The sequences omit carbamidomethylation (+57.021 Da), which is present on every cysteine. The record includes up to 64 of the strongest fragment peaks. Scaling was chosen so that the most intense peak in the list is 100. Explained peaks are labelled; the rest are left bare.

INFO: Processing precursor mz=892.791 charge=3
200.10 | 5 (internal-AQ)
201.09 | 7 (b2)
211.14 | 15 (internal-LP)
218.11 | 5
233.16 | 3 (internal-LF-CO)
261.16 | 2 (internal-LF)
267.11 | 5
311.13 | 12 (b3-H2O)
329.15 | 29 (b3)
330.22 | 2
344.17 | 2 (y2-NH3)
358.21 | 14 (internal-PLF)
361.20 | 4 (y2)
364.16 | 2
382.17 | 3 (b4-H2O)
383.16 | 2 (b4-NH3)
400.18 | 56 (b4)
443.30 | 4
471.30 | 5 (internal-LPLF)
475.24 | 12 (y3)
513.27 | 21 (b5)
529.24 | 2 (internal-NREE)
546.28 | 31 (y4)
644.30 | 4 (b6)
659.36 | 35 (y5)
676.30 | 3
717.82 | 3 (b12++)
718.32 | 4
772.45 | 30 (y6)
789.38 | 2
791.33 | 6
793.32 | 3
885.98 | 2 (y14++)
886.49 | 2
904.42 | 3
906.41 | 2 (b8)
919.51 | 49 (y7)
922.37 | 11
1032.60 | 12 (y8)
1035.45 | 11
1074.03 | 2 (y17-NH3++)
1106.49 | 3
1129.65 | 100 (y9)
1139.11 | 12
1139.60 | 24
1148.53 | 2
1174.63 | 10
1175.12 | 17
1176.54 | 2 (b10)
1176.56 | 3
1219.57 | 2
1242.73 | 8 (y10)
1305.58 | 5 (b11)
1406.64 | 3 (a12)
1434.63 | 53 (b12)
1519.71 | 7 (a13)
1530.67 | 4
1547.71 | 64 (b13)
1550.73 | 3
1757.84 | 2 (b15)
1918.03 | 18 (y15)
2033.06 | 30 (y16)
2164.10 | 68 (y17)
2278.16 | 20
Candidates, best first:
* [Formyl]-TAQALMDFNREELPLFILANWR (75%)
* T[Formyl]AQALMDFNREELPLFILANWR (15%)

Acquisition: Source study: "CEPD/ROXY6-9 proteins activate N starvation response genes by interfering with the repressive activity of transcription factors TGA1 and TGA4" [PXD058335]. Origin (species): Arabidopsis thaliana. Sample conditions: strain: Col-0; material: root; treatment: biotin 150 µM, 1 h; extract: streptavidin pull-down of biotinylated proteins. Proteolytic enzyme: trypsin. Spectrometer: Q Exactive HF. Fragment m/z values are singly charged equivalents where a charge could be assigned, and as recorded otherwise.